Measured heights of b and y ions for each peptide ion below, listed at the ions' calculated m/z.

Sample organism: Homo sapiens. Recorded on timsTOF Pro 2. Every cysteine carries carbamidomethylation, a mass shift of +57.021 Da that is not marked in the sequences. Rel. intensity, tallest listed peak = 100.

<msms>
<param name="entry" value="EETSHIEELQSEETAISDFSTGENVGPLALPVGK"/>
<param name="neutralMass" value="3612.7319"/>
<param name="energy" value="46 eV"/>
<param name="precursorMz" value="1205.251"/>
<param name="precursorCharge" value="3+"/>
<x>400.255 513.340 851.535 857.376 1014.948 1064.646 1196.543 1250.710 1273.635 1382.109 1412.618</x>
<i>76 58 87 100 68 29 32 23 53 63 49</i>
<ion>"y4" "y5" "y9" "b15²⁺" "b18²⁺" "y11" "b10" "y13" "y25²⁺" "b25²⁺" "b12"</ion>
</msms>

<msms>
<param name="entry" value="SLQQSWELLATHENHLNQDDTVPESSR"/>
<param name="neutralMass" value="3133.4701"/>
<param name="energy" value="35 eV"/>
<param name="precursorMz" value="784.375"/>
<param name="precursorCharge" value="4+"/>
<x>288.143 457.241 567.257 575.278 674.347 730.352 749.350 775.394 859.394 870.893 890.421 989.946 1005.448 1025.465 1082.007 1085.563 1133.507 1138.549</x>
<i>100 79 73 83 68 97 50 29 55 42 47 80 51 45 58 27 17 52</i>
<ion>"y5²⁺" "b4" "y10²⁺" "y5" "y6" "b6" "y13²⁺" "y7" "b7" "y15²⁺" "y8" "y17²⁺" "y9" "y18²⁺" "y19²⁺" "b9" "y10" "y20²⁺"</ion>
</msms>

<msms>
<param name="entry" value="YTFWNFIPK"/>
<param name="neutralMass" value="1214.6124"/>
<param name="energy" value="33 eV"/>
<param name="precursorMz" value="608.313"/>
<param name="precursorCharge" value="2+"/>
<x>357.250 504.318 618.361 712.309 804.440 951.509 1052.556</x>
<i>36 100 92 68 78 72 97</i>
<ion>"y3" "y4" "y5" "b5" "y6" "y7" "y8"</ion>
</msms>